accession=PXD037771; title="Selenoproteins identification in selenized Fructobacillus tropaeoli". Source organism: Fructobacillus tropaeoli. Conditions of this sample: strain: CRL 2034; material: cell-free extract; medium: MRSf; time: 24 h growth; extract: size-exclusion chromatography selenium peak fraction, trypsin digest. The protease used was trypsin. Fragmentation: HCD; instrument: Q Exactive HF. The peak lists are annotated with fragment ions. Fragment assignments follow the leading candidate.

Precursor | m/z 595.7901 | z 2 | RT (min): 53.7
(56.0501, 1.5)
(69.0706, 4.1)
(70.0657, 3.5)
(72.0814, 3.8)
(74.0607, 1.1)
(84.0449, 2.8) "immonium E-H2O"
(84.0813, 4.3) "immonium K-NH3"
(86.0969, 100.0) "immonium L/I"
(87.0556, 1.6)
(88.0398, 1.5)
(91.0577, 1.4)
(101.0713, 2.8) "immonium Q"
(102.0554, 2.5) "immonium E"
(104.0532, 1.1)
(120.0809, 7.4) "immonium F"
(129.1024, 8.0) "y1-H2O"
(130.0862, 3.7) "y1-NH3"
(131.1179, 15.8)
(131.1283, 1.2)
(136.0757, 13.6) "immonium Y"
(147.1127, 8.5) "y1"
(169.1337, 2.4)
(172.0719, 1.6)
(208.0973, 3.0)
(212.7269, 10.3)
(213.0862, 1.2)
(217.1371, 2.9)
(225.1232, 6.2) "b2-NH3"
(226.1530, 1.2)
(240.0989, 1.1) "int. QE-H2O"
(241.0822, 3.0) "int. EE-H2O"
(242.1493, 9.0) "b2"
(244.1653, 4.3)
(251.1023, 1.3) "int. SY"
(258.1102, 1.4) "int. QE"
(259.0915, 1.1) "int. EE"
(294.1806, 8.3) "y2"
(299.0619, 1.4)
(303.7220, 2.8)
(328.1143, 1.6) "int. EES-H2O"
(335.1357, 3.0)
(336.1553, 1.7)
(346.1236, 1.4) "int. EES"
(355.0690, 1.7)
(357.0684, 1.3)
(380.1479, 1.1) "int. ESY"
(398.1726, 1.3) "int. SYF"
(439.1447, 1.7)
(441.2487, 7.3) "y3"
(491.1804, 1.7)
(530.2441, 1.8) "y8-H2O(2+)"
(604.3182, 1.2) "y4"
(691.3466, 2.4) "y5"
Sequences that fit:
- IQEESYFFK	99%
Modified residues: none | Explained intensity: 72% | Bond coverage: 6 of 8 | Species: Fructobacillus tropaeoli